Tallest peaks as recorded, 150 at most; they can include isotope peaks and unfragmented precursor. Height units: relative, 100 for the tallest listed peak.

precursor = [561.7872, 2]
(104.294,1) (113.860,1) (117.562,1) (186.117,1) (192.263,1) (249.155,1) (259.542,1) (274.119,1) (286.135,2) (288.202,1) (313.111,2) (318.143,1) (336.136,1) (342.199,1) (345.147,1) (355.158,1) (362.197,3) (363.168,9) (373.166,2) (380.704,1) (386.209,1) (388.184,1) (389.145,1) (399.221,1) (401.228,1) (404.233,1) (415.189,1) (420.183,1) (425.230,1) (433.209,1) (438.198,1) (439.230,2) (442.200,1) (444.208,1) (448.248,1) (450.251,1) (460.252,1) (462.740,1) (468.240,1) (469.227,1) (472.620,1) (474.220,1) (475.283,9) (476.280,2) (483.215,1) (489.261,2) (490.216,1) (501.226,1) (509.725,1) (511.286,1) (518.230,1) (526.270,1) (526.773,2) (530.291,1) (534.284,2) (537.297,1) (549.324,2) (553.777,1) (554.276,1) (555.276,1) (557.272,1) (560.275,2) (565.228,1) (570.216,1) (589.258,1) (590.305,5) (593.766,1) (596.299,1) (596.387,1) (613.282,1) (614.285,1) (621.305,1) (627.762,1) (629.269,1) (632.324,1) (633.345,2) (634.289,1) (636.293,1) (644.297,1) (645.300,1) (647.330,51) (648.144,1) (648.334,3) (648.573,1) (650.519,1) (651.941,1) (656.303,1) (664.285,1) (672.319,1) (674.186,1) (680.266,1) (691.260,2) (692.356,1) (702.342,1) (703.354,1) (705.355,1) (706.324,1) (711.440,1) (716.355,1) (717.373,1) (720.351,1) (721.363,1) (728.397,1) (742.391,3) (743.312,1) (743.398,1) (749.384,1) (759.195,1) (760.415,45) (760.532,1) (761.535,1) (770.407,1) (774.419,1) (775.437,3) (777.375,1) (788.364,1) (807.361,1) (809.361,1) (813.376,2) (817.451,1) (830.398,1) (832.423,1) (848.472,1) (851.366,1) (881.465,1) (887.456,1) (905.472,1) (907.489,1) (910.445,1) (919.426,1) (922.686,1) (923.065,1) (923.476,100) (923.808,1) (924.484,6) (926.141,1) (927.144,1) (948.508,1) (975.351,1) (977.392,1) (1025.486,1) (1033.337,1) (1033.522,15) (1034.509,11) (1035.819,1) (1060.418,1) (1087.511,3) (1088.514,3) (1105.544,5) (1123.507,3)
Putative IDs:
#1 AQYLGDISAGK, confident, 99%
Modified residues: none; Formula: C49H79N13O17; Precursor error: -10.5 ppm; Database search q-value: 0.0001; Organism: Periconia digitata; Precursor neutral mass: 1121.560 Da
Explained peaks: 923.476 [y9] | 647.330 [y7] | 760.415 [y8] | 1033.522 [y10-H2O] | 1034.509 [y10-NH3] | 363.168 [b3] | 475.283 [y5] | 924.484 [y9 iso1] | 590.305 [y6] | 362.197 [y4] | 742.391 [y8-H2O] | 648.334 [y7 iso1] | 286.135 [internal LGD] | 373.166 [internal GDIS] | 830.398 [b8-H2O] | 380.704 [y8^2] | 526.270 [y10^2] | 905.472 [y9-H2O] | 345.147 [b3-H2O] | 743.398 [y8-H2O iso1] | 399.221 [internal LGDI]

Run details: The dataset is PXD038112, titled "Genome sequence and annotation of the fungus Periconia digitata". Sample from Periconia digitata. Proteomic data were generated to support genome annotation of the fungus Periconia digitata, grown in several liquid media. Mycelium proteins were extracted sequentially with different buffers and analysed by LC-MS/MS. Recorded for this sample: strain: Y3 (CNCM I-4278); material: mycelium. Digestion: trypsin. MS used: timsTOF Pro.